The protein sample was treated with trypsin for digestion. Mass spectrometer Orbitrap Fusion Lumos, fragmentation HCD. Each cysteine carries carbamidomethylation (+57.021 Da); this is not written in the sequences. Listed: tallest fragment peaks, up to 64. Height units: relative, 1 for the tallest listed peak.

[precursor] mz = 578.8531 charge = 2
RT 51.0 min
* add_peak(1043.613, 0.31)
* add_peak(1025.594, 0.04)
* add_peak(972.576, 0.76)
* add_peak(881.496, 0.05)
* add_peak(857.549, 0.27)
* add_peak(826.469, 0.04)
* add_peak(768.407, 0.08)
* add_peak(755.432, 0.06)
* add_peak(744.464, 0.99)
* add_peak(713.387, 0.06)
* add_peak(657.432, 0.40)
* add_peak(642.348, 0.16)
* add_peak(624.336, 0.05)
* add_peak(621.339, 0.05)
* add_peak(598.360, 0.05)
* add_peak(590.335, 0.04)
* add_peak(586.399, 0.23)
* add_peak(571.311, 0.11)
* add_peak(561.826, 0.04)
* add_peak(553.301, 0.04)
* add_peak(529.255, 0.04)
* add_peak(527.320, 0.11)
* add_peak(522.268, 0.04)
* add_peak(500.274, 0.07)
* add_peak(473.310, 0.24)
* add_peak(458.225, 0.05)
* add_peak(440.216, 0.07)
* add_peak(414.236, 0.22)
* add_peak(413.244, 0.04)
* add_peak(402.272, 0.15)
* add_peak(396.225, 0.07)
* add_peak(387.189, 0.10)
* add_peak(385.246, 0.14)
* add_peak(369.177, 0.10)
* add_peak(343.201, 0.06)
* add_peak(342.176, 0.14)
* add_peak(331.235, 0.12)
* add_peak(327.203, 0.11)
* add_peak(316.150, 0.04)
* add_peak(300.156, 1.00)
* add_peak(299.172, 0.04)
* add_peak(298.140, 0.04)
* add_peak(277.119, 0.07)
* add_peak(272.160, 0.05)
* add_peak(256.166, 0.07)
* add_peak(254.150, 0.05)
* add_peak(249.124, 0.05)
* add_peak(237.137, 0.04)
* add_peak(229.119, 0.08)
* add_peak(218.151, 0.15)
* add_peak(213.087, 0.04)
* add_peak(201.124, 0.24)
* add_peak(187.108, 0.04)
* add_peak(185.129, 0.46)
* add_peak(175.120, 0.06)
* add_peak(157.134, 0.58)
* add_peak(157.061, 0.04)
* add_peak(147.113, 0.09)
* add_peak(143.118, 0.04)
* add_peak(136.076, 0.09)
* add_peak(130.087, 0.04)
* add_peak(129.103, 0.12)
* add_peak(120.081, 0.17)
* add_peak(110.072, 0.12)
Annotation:
y1 +K	147.113
y2 +A	218.151
y3 +I	331.235
y4 +A	402.272
y5 +A	473.310
y6 +I	586.399
y7 +A	657.432
y8 +S	744.464
y9 +L	857.549
y10 +D	972.576
y11 +A	1043.613
b2 +LA	185.129
b3 +D	300.156
b4 +L	413.244
b5 +S	500.274
b6 +A	571.311
b8 +IA	755.432
b9 +A	826.469
y1-H2O	129.103
y1-NH3	130.087
y2-NH3	201.124
y4-NH3	385.246
y11-H2O	1025.594
b6-H2O	553.301
a2	157.134
a3	272.160
internal DL	229.119
internal AIA	256.166
internal DLS-H2O	298.140
internal DLS	316.150
internal AIAA	327.203
internal SAIA	343.201
internal ADLS	387.189
First choice: LADLSAIAAIAK [0.99]
Calculated mass: 1155.6863 Da | Precursor neutral mass: 1155.692 Da | Order not shown by the fragments: none